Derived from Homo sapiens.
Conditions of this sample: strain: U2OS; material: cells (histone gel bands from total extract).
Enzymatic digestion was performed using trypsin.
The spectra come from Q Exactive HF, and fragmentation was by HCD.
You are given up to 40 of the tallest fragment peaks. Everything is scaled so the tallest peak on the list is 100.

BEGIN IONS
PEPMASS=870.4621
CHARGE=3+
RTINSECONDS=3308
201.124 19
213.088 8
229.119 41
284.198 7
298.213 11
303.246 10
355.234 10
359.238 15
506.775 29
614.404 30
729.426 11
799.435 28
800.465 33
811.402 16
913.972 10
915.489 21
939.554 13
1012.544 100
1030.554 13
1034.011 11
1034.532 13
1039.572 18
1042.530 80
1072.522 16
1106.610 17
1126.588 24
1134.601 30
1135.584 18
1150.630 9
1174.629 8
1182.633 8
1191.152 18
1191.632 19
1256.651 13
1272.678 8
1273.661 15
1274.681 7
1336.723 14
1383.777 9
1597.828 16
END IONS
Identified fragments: 359.24 -> y3 +ALR, 614.40 -> y5 +AK(+56.03), 729.43 -> y6 +D, 800.47 -> y7 +A, 915.49 -> y8 +D, 1012.54 -> y9 +P, 506.78 -> y9++, 1126.59 -> y10 +N, 1273.66 -> y11 +F, 913.97 -> y16++, 1042.53 -> y19++ +GTV, 1134.60 -> y20++ +K(+56.03), 229.12 -> b2 +VE, 939.55 -> b8, 1336.72 -> b12, 1597.83 -> b14 +FN, 1034.01 -> b19++, 1182.63 -> y21-NH3++, 201.12 -> a2, 213.09 -> PD internal, 298.21 -> LK(+56.03) internal, 355.23 -> LK(+56.03)G internal
Peptide candidates:
  VELK(+56.03)GTVRPANDFNPDADAK(+56.03)ALR (0.90)
PTMs: propionylation on K4 and propionylation on K20
Elemental formula: C114H185N33O37
Share of listed intensity explained: 69%
Backbone bonds with an ion: 14 of 22
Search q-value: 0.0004
From protein: Annexin A6 (ANXA6, P08133)
Location: 351-373
Precursor neutral mass: 2608.364 Da
Residues whose order the peaks leave open: V1-E2, G5-V7, P9-D12, A21-R23